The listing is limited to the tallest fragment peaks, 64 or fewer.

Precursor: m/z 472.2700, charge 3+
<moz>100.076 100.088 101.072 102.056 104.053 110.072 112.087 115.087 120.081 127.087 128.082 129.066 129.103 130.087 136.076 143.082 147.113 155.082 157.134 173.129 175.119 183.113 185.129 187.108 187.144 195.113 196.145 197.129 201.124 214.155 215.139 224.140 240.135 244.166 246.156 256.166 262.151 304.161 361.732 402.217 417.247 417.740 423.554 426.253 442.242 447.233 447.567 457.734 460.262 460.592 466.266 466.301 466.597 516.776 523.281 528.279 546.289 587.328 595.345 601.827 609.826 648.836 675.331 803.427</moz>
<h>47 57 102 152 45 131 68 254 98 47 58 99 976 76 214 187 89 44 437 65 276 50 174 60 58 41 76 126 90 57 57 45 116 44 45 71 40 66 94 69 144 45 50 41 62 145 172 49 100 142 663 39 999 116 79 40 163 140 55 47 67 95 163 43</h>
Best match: QLKLEKEELER
Confidence in the match: confident, 99%
Modifications: none
Monoisotopic mass: 1413.7827 Da
Matched intensity: 41%
Cleavages seen: 8 of 10
Protein match: TGF-beta-activated kinase 1 and MAP3K7-binding protein 3 (TAB3, Q8N5C8)
Organism: Homo sapiens
Precursor neutral mass: 1413.788 Da
Order taken from the database: Q1-L2, L4-E5
Fragment ions: 101.072: a1; 102.056: immonium E; 112.087: immonium R-NH3; 175.119: y1; 214.155: a2; 224.140: b2-H2O; 304.161: y2; 361.732: b6-H2O++; 402.217: y6++; 417.247: y3; 426.253: b7-H2O++; 457.734: y7-H2O++; 466.266: precursor-H2O+++; 466.301: b4-NH3; 466.597: precursor-NH3+++; 523.281: y8++; 528.279: y4-H2O; 546.289: y4; 587.328: y9++; 595.345: b5-NH3; 675.331: y5; 803.427: y6

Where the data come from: The sample was obtained from Homo sapiens. Sample conditions: strain: K562; material: cytoplasmic fraction; extract: total protein; method: nanoLC-MS/MS Q Exactive Plus, data-dependent. Protein cleavage by trypsin. For these spectra the fragmentation method was HCD.